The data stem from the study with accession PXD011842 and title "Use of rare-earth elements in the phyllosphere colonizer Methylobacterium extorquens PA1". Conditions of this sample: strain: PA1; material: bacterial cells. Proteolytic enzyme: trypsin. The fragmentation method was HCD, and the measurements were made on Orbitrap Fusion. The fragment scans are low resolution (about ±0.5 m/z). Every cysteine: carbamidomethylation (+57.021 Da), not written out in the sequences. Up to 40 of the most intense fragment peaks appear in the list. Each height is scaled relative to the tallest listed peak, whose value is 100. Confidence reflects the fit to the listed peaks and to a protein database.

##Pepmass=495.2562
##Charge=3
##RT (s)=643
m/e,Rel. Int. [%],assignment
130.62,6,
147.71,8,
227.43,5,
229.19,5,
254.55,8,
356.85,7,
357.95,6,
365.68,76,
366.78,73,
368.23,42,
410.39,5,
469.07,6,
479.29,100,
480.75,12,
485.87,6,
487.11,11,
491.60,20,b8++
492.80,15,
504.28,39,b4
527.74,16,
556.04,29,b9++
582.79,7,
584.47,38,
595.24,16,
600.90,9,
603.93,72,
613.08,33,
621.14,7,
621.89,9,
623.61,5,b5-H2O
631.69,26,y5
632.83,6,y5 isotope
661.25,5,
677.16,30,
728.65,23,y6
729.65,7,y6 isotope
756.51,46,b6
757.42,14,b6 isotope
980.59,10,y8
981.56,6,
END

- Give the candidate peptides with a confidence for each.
  YDPKHDPKELNK
Posterior probability: 85%
Next best: n/a

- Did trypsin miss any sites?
  Yes, 2; the enzyme did not cut after K4 and K8.

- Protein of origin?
  Methanol dehydrogenase [cytochrome c] subunit 2 (mxaI, A0A2N9AL61), residues 50 to 61; it is shared, with other genes numbering 1.